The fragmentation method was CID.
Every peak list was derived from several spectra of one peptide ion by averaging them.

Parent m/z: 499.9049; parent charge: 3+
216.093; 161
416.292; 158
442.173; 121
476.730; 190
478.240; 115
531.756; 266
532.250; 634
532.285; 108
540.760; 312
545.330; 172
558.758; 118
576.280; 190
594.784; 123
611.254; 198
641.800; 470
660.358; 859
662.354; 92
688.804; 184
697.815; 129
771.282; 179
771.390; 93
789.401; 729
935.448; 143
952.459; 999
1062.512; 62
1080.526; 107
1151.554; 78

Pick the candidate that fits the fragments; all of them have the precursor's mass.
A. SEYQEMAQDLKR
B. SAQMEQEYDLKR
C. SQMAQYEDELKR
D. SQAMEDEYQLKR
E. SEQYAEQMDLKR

Candidate C.

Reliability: 99%
Assigned peaks: 416.292 y3+, 545.330 y4+, 660.358 y5+, 789.401 y6+, 952.459 y7+, 476.730 y7++, 1080.526 y8+, 540.760 y8++, 1151.554 y9+, 576.280 y9++, 641.800 y10++, 216.093 b2+, 771.390 y6-H2O+, 1062.512 y8-H2O+, 531.756 y8-H2O++, 532.250 y8-NH3++